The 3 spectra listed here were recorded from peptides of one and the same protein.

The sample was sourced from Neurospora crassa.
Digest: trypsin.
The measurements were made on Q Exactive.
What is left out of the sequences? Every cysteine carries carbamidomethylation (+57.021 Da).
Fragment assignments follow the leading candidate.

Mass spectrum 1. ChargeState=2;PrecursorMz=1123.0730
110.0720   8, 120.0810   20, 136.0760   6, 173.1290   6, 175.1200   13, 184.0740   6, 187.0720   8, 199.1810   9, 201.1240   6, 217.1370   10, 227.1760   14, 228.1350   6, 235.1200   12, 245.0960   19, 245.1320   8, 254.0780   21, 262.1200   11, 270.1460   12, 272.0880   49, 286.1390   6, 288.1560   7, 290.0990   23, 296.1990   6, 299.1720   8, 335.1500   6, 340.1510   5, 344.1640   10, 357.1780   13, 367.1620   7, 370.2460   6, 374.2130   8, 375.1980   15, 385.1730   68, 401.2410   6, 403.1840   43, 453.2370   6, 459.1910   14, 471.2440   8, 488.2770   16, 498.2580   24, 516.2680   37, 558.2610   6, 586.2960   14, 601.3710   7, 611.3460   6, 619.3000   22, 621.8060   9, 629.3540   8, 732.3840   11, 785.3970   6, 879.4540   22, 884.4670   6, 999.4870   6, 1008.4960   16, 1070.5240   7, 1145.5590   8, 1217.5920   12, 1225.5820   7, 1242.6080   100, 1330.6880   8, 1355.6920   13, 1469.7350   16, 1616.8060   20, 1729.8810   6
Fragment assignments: 1242.6080 (y10); 385.1730 (b4-H2O); 272.0880 (b3-H2O); 403.1840 (b4); 516.2680 (b5); 498.2580 (b5-H2O); 290.0990 (b3); 879.4540 (y7); 619.3000 (y5); 1616.8060 (y13); 120.0810 (F immonium); 1008.4960 (y8); 1469.7350 (y12); 227.1760 (int IL); 175.1200 (y1); 1355.6920 (y11); 235.1200 (int PH); 270.1460 (int SSI-H2O); 262.1200 (int FN); 732.3840 (y6); 621.8060 (y10²⁺); 199.1810 (int IL-CO); 1145.5590 (y9); 629.3540 (b6); 110.0720 (H immonium); 288.1560 (int SSI); 1225.5820 (y10-NH3); 228.1350 (int NL); 401.2410 (int SSIL); 173.1290 (int SI-CO); 1729.8810 (y14); 335.1500 (y2); 611.3460 (b6-H2O); 201.1240 (int SI)
Best hit: DSSILIFNLPHEFIGNICR
Est. probability: 0.99
Competing matches: -

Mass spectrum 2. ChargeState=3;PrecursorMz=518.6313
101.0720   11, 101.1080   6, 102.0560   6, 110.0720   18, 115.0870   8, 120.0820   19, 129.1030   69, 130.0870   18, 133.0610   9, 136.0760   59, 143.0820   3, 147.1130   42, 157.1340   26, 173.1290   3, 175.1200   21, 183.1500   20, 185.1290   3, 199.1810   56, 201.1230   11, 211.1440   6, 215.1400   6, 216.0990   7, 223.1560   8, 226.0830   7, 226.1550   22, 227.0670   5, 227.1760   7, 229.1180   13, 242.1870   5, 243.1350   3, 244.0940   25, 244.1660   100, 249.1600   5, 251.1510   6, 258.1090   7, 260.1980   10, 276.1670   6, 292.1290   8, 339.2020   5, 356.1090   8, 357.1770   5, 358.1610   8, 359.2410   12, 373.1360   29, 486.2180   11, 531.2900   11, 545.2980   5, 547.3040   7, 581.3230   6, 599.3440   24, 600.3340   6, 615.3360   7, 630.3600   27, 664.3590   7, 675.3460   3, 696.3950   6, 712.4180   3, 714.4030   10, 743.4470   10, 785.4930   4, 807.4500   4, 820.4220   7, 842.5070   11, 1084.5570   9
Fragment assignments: 244.1660 (y2); 129.1030 (y1-H2O); 199.1810 (a2); 147.1130 (y1); 373.1360 (int DQE); 226.1550 (y2-H2O); 130.0870 (y1-NH3); 101.0720 (Q immonium); 486.2180 (int IDQE); 842.5070 (y7); 714.4030 (y6); 358.1610 (int VEE); 615.3360 (y5); 664.3590 (y11²⁺); 227.1760 (b2); 102.0560 (E immonium); 696.3950 (y6-H2O); 101.1080 (K immonium); 357.1770 (int IDQ)
Best hit: IIDQEIKVEEIPK
Est. probability: 0.99
Competing matches: -

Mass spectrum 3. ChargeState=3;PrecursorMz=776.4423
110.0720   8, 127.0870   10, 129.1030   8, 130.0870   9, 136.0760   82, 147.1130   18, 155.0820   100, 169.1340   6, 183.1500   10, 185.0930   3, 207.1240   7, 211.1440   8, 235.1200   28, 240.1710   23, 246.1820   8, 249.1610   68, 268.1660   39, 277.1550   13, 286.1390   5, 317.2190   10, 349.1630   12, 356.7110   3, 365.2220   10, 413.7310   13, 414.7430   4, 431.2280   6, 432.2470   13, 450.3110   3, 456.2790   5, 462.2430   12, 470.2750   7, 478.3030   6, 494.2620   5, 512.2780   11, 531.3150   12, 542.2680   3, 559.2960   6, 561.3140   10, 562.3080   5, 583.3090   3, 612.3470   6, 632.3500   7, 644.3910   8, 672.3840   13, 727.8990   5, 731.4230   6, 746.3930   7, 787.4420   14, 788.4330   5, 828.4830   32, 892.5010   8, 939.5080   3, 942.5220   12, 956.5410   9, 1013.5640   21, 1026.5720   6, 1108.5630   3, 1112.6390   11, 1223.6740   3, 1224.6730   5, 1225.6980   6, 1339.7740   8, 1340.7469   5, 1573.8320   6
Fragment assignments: 155.0820 (int PG); 136.0760 (Y immonium); 249.1610 (a2); 268.1660 (int LPG); 828.4830 (y8); 235.1200 (int PH); 1013.5640 (y10); 147.1130 (y1); 787.4420 (y15²⁺); 277.1550 (b2); 432.2470 (y4); 672.3840 (int PLPHNL); 349.1630 (int PHN); 531.3150 (y5); 462.2430 (int LPHN); 942.5220 (y9); 1112.6390 (y11); 365.2220 (int PGIP); 317.2190 (y3); 561.3140 (int PHNLV); 127.0870 (int PG-CO); 183.1500 (int LP-CO); 130.0870 (y1-NH3); 1339.7740 (y13); 211.1440 (int LP); 246.1820 (y2); 892.5010 (y17²⁺); 644.3910 (y6); 110.0720 (H immonium); 129.1030 (y1-H2O); 632.3500 (int PHNLVA); 207.1240 (int PH-CO); 559.2960 (int PLPHN); 478.3030 (int PGIPL); 1225.6980 (y12); 431.2280 (b4); 731.4230 (y7); 286.1390 (int VDA); 414.7430 (y8²⁺); 185.0930 (int PS); 583.3090 (int PSLVDA)
Best hit: YLPGIPLPHNLVANPSLVDAVK
Est. probability: 0.99
Competing matches: -

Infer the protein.
Glycerol-3-phosphate dehydrogenase [NAD(+)] (NCU00742, Q7SED6).

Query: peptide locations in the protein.
YLPGIPLPHNLVANPSLVDAVK (210-231), DSSILIFNLPHEFIGNICR (232-250), IIDQEIKVEEIPK (509-521).

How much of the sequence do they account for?
Sequence coverage: 54/524 residues, 10%.